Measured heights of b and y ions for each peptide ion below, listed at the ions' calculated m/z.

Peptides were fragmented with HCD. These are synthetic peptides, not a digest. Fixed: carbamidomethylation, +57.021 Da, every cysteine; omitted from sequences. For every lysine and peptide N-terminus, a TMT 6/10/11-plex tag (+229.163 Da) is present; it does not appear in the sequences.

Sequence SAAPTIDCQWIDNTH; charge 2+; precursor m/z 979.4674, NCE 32
Ion at 156.077, int. 100 y1
Ion at 459.276, int. 86 b3
Ion at 486.194, int. 46 y4
Ion at 257.124, int. 36 y2
Ion at 388.239, int. 35 b2
Ion at 885.488, int. 30 b7
Ion at 371.167, int. 29 y3
Ion at 770.461, int. 24 b6
Ion at 317.202, int. 17 b1
Ion at 657.377, int. 16 b5
Ion at 599.278, int. 15 y5
Ion at 1173.577, int. 13 b9
Ion at 785.358, int. 8 y6
Ion at 1045.519, int. 6 b8
Ion at 1359.656, int. 4 b10
Ion at 1073.447, int. 3 y8
Ion at 556.329, int. 2 b4
Ion at 1472.740, int. 2 b11

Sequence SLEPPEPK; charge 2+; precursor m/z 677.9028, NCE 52
Ion at 317.202, int. 100 b1
Ion at 473.328, int. 56 y2
Ion at 430.286, int. 22 b2
Ion at 376.276, int. 20 y1
Ion at 559.329, int. 13 b3
Ion at 699.424, int. 4 y4
Ion at 656.382, int. 3 b4
Ion at 602.371, int. 2 y3
Ion at 796.477, int. 2 y5

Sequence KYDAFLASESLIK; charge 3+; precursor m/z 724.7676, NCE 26
Ion at 489.360, int. 100 y2
Ion at 634.376, int. 92 b7^2+
Ion at 598.858, int. 87 b6^2+
Ion at 433.263, int. 84 b3^2+
Ion at 376.276, int. 82 y1
Ion at 742.414, int. 80 b9^2+
Ion at 689.476, int. 69 y4
Ion at 785.930, int. 66 b10^2+
Ion at 905.551, int. 49 y6
Ion at 842.472, int. 48 b11^2+
Ion at 542.316, int. 46 b5^2+
Ion at 677.892, int. 39 b8^2+
Ion at 976.588, int. 36 y7
Ion at 602.444, int. 34 y3
Ion at 899.014, int. 26 b12^2+
Ion at 818.518, int. 25 y5
Ion at 1307.777, int. 18 y10
Ion at 468.781, int. 11 b4^2+
Ion at 1089.672, int. 8 y8
Ion at 1083.624, int. 5 b5
Ion at 1267.745, int. 5 b7
Ion at 865.518, int. 3 b3
Ion at 1196.708, int. 3 b6
Ion at 294.218, int. 2 b1^2+
Ion at 375.749, int. 2 b2^2+

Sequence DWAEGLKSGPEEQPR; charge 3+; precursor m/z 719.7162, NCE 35
Ion at 345.197, int. 100 b1
Ion at 629.863, int. 46 b7^2+
Ion at 400.230, int. 43 y3
Ion at 713.896, int. 43 y11^2+
Ion at 906.976, int. 43 y14^2+
Ion at 701.890, int. 40 b9^2+
Ion at 814.938, int. 40 b11^2+
Ion at 272.172, int. 37 y2
Ion at 529.273, int. 37 y4
Ion at 731.356, int. 37 b4
Ion at 879.459, int. 34 b12^2+
Ion at 602.314, int. 31 b3
Ion at 899.422, int. 31 y8
Ion at 673.379, int. 29 b8^2+
Ion at 788.378, int. 29 b5
Ion at 812.390, int. 29 y7
Ion at 531.276, int. 26 b2
Ion at 175.119, int. 23 y1
Ion at 943.488, int. 23 b13^2+
Ion at 813.936, int. 20 y13^2+
Ion at 628.843, int. 17 y9^2+
Ion at 901.462, int. 17 b6
Ion at 992.015, int. 17 b14^2+
Ion at 755.368, int. 14 y6
Ion at 778.418, int. 14 y12^2+
Ion at 685.385, int. 6 y10^2+
Ion at 1256.680, int. 6 y9
Ion at 1426.785, int. 6 y11
Ion at 750.417, int. 3 b10^2+